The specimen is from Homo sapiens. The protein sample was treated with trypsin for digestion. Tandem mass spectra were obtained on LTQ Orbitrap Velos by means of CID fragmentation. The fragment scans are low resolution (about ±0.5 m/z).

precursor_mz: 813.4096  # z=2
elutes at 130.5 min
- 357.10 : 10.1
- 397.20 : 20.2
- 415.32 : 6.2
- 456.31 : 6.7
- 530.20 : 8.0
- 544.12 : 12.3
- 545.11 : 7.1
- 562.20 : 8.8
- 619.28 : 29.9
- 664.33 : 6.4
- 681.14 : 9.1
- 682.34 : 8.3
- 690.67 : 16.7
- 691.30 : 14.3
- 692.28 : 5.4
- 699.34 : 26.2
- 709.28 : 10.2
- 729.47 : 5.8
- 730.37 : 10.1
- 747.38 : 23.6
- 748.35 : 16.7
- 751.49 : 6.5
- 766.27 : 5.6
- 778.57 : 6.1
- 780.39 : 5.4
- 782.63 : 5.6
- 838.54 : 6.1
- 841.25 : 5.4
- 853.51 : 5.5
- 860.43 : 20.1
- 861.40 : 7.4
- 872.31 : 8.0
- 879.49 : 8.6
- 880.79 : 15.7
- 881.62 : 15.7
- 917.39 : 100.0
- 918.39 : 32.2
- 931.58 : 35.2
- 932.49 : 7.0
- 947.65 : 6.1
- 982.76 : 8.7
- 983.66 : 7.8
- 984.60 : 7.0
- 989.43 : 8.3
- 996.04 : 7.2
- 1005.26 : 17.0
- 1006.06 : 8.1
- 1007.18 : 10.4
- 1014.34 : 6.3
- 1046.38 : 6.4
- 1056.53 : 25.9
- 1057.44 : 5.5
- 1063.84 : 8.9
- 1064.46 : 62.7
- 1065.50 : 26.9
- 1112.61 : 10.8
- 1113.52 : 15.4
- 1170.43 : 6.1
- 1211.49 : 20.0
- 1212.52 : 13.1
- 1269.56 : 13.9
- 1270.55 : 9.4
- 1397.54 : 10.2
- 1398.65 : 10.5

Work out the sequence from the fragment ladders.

The precursor sits at m/z 813.4096 with charge 2+, so the neutral mass is 1624.805 Da.

y series, C-terminal residue first, counted from water plus a proton (19.018):
y ion 357.10: +338.08 = residues left unassigned
y ion 456.31: +99.21 = V
y ion 619.28: +162.97 = Y
y ion 747.38: +128.10 = K/Q
y ion 860.43: +113.05 = L/I
y ion 917.39: +56.96 = G
y ion 1064.46: +147.07 = F
y ion 1211.49: +147.03 = F
y ion 1397.54: +186.05 = W
Spacing between the final y ion and MH+: 228.27 = a gap that may be D + L/I, or E + V, or M + P, or N + N (this step gives no order)

b fragments, read from the N-terminus, starting with one proton (1.007):
b ion 415.32: +414.31 = residues left unassigned
b ion 562.20: +146.88 = F
b ion 709.28: +147.08 = F
b ion 766.27: +56.99 = G
b ion 879.49: +113.22 = L/I
b ion 1170.43: +290.94 = a gap that may be C(+57.02) + M, or K/Q + Y (this step gives no order)
b ion 1269.56: +99.13 = V
From the final b ion to the whole peptide (MH+ minus water): 338.24 = residues left unassigned

So far the sequence reads [228.27]WFFGL(K/Q)YV[338.08], with masses in place of the unread parts. Each L may be isoleucine.

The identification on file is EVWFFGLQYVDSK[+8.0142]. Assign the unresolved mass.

228.27 Da is EV, whose residues add up to 228.111.
338.08 Da is DSK[+8.0142], whose residues add up to 338.168.
Whole peptide: calculated 1624.802 Da, measured 1624.805.

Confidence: 99%
Identified fragments: 917.39 y8; 1064.46 y9; 918.39 y8 isotope; 619.28 y5; 1065.50 y9 isotope; 699.34 y11^2; 747.38 y6; 397.20 b3-H2O; 860.43 y7; 1211.49 y10; 691.30 b5-H2O; 1269.56 b10; 1212.52 y10 isotope; 544.12 b4-H2O; 1398.65 y11 isotope; 709.28 b5; 1397.54 y11; 730.37 y6-NH3; 357.10 y3; 1270.55 b10 isotope; 562.20 b4; 879.49 b7; 989.43 b8-H2O; 456.31 y4; 1046.38 y9-H2O; 415.32 b3; 1170.43 b9; 766.27 b6